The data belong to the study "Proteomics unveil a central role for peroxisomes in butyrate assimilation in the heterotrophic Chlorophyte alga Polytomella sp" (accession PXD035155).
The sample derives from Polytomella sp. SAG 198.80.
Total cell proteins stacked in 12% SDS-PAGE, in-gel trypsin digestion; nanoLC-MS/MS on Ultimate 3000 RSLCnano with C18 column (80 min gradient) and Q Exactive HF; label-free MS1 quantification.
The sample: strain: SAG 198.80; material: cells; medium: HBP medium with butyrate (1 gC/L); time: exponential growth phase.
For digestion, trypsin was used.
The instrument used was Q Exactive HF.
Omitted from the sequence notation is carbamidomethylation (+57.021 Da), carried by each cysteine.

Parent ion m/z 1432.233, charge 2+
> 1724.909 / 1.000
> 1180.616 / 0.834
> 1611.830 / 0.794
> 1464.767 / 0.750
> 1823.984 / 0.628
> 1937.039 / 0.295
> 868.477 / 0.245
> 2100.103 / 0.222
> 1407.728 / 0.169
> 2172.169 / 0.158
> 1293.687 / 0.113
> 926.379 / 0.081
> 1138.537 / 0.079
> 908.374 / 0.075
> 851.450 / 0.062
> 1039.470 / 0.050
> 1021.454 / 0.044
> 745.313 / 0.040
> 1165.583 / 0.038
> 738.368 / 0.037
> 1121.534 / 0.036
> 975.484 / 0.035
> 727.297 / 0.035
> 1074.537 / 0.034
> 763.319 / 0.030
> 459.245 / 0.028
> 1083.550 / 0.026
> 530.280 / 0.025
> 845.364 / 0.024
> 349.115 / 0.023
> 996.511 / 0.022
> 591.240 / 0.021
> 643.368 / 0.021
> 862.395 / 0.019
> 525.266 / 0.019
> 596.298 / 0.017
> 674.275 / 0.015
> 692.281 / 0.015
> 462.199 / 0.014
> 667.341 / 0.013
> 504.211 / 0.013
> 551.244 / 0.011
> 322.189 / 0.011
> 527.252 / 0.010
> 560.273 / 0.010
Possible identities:
- SNM[+15.9949]LETAYLVLFGNLPSQPQLAHFR isolated at M+1 (very strong)
Theoretical neutral mass: 2861.4534 Da; Backbone bonds with an ion: 20 of 24; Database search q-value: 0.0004; Source protein: Citrate synthase (PPAR00522_LOCUS16963, A0A7S0VEM7); Order not fixed by the main ion series: S1-M3, P19-Q20, F24-R25
Identified fragments:
y2 322.189
b3 349.115
y3 459.245
b4 462.199
int. NM[+15.9949]LE 504.211
y4 530.280
b5 591.240
y5 643.368
b6-H2O 674.275
b6 692.281
b7-H2O 745.313
b7 763.319
y7-NH3 851.450
y7 868.477
b8-H2O 908.374
b8 926.379
y8 996.511
b9-H2O 1021.454
b9 1039.470
b10-CH4SO 1074.537
y9 1083.550
b10-NH3 1121.534
b10 1138.537
y10 1180.616
y11 1293.687
y12 1407.728
y13 1464.767
y14 1611.830
y15 1724.909
y16 1823.984
y17 1937.039
y18 2100.103